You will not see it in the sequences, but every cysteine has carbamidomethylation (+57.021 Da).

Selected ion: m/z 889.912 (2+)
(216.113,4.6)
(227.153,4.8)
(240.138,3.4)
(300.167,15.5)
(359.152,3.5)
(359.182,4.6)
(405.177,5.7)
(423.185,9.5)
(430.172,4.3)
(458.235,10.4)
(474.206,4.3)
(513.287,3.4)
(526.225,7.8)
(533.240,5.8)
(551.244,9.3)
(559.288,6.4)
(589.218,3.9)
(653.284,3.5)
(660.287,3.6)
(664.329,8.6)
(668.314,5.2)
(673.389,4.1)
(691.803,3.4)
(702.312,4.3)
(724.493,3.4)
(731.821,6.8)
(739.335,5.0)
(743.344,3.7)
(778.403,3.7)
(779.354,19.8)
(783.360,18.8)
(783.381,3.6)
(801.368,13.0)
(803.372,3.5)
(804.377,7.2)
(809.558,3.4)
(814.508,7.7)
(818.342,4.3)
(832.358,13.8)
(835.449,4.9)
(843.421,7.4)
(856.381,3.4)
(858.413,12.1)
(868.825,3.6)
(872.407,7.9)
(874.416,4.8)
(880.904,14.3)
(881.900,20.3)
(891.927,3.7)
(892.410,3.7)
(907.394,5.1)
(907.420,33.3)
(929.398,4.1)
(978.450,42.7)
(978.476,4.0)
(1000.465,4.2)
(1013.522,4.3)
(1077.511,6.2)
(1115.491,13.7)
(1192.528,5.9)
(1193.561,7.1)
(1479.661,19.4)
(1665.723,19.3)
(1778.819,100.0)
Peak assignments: 300.167: b2, 405.177: y3-18, 423.185: y3, 458.235: b4, 533.240: y4-18, 551.244: y4, 664.329: y5, 702.312: b6, 731.821: y13-17^2, 779.354: y6, 783.360: b7-18, 801.368: b7, 872.407: b8, 880.904: prec-18^2, 907.420: y7, 978.450: y8, 1000.465: b9, 1013.522: y9-64, 1077.511: y9, 1115.491: b10, 1192.528: y10, 1479.661: y13, 1665.723: y14, 1778.819: prec
Best match: LWGTEDVAQDIQEM[Oxidation]K
P(correct): 0.99
Close rivals: none in contention
Chemical formula: C76H119N19O28S
Monoisotopic mass: 1777.8193 Da
Matched intensity: 65%
Bonds covered: 11 of 14
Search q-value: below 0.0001
Neutral mass: 1777.809 Da

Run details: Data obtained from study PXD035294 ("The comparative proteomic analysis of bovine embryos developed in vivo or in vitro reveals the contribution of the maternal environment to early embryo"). The sample was sourced from Bos taurus. Sample details: material: pool of 4 embryos; time: 8-12 cell stage. The protease here was trypsin. Instrument of acquisition: timsTOF.